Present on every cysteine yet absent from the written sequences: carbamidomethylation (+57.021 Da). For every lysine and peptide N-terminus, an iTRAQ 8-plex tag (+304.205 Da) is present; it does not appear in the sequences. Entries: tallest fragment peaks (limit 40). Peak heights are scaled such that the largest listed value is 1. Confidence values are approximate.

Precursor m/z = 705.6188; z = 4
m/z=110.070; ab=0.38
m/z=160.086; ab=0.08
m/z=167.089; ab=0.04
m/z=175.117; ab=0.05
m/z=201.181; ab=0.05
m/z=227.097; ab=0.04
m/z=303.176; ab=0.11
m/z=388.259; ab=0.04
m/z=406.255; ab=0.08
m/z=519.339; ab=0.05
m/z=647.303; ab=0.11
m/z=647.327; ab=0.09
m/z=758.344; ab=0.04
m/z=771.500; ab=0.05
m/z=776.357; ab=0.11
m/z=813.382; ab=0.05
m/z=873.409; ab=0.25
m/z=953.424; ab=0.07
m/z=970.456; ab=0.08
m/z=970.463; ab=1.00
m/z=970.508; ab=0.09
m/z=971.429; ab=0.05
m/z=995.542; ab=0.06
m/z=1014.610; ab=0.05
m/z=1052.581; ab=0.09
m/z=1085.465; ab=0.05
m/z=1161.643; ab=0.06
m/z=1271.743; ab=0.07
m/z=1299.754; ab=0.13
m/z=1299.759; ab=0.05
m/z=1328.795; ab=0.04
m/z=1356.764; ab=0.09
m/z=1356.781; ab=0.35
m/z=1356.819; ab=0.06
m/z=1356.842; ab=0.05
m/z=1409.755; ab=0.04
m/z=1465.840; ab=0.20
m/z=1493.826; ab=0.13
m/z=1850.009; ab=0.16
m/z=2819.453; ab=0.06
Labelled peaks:
Imm-H	110.070
y1+	175.117
y2+	303.176
b1+	406.255
b2+	519.339
y5+	647.303
y6-H2O+	758.344
b4-NH3+	771.500
y6+	776.357
y7+	873.409
y8-NH3+	953.424
y8+	970.456
b6+	1014.610
y9+	1085.465
b9+	1299.759
b10+	1356.781
a11+	1465.840
b11+	1493.826
b14+	1850.009
precursor+	2819.453
Proposed sequence: TILRPEVGEGHIQDPPESQEQR (99%)
Formula: C113[13C]7H195N36[15N]O41
Monoisotopic mass: 2818.4516 Da
Mass error: -2.0 ppm
Intensity explained: 52%
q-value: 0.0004
Species: Mus musculus
Observed mass: 2818.446 Da

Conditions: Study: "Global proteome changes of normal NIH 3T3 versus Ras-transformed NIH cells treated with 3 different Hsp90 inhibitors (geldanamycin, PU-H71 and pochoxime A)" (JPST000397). Derived from Mus musculus. Recorded for this sample: material: cultured fibroblast cells; time: 24 h treatment; medium: DMEM with 10% fetal bovine serum; mixed in run: normal NIH-3T3 and Ras-transformed NIH-3T3 cells treated with vehicle (DMSO), geldanamycin, PU-H71 or pochoxime A. The peptides result from digestion with trypsin. Acquired on TripleTOF 5600.